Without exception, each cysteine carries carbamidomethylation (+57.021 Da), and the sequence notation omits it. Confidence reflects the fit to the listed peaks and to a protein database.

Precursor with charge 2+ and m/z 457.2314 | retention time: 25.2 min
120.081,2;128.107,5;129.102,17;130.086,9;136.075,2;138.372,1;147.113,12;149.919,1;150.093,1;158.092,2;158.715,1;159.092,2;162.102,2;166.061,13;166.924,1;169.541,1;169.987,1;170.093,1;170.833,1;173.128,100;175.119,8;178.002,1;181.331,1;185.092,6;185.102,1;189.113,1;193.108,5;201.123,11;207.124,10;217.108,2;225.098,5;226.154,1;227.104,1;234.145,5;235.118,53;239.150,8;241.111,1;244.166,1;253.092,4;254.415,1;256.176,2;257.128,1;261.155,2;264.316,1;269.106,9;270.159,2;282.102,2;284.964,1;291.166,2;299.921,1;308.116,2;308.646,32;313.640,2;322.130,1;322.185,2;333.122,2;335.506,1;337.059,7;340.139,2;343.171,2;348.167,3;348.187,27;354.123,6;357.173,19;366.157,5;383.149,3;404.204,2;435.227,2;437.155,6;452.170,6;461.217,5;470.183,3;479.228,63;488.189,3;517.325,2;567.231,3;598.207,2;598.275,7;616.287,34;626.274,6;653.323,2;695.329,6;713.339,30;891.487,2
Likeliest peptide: SLPHMGGSK
Confidence: confident, 99%
Modified residues: none
Theoretical neutral mass: 912.4487 Da
Share of listed intensity explained: 75%
Cleavages seen: 7 of 8
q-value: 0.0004
What each peak is:
129.102 → y1-H2O
130.086 → y1-NH3
147.113 → y1
173.128 → a2
201.123 → b2
207.124 → internal PH-CO
234.145 → y2
235.118 → internal PH
241.111 → internal HM-CO
269.106 → internal HM
291.166 → y3
308.646 → y6++
333.122 → internal MGGS
348.167 → y7-H2O++
348.187 → y4
357.173 → y7++
366.157 → internal PHM
383.149 → internal HMGG
461.217 → y5-H2O
479.228 → y5
567.231 → internal PHMGGS
598.275 → y6-H2O
616.287 → y6
695.329 → y7-H2O
713.339 → y7

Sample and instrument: Protease used: trypsin. Data acquired on Orbitrap Fusion.